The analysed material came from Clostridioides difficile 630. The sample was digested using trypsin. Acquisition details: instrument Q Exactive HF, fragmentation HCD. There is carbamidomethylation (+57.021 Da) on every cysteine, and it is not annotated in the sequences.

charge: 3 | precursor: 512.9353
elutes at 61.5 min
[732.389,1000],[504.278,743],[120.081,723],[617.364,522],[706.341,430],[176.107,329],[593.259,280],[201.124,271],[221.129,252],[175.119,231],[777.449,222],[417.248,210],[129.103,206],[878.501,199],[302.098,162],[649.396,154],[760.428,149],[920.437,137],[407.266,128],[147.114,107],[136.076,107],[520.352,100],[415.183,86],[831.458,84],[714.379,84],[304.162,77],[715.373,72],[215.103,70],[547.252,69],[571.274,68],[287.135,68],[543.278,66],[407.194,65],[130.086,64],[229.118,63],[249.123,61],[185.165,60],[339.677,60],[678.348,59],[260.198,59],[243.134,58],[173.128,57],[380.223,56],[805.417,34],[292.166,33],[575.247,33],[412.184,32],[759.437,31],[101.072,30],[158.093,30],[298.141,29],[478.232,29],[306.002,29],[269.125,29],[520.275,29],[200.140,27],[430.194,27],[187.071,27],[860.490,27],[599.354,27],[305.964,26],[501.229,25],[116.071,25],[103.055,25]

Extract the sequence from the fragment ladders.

The precursor is at m/z 512.9353, its charge is 3+, and its neutral mass is 1535.784 Da.

In the y series, reading runs from the C-terminus and begins at water plus a proton (19.018):
y1 175.119: +156.101 = R
y2 304.162: +129.043 = E
y3 417.248: +113.086 = L/I
y4 504.278: +87.030 = S
y5 617.364: +113.086 = L/I
y6 732.389: +115.025 = D
y7 831.458: +99.069 = V
Interval from the last y ion to the full peptide (MH+): 705.33 = residues not identified by this step

b series, N-terminal end first, starting from the mass of a proton (1.007):
b2 292.166: +291.159 = a gap that may be K + Y (this step gives no order)
b3 407.194: +115.028 = D
b4 478.232: +71.038 = A
b5 593.259: +115.027 = D
b6 706.341: +113.082 = L/I
b7 805.417: +99.076 = V
b8 920.437: +115.020 = D

Putting the steps together: [291.159 Da]DADLVDLSLER. This is not a full sequence. I and L are not distinguished.

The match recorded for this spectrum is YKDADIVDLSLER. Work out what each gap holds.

291.159: YK, 291.158 by calculation
The peptide's calculated mass is 1535.783 Da.

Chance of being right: 98%
Interpreted peaks:
* 175.119 = y1
* 304.162 = y2
* 417.248 = y3
* 504.278 = y4
* 617.364 = y5
* 732.389 = y6
* 831.458 = y7
* 292.166 = b2
* 407.194 = b3
* 478.232 = b4
* 593.259 = b5
* 706.341 = b6
* 805.417 = b7
* 920.437 = b8
* 158.093 = y1-NH3
* 287.135 = y2-NH3
* 599.354 = y5-H2O
* 714.379 = y6-H2O
* 575.247 = b5-H2O
* 678.348 = a6
* 173.128 = int LS-CO
* 187.071 = int DA
* 201.124 = int LS
* 215.103 = int VD
* 229.118 = int DI
* 243.134 = int LE
* 302.098 = int DAD
* 415.183 = int DADI
* 430.194 = int KDAD
* 136.076 = Imm-Y
Another precursor seems to contribute: FTQEIFLK [z=2] - y1 147.114, b2 249.123, y2 260.198, y3 407.266, y4 520.352, y5 649.396, y6 777.449, y7 878.501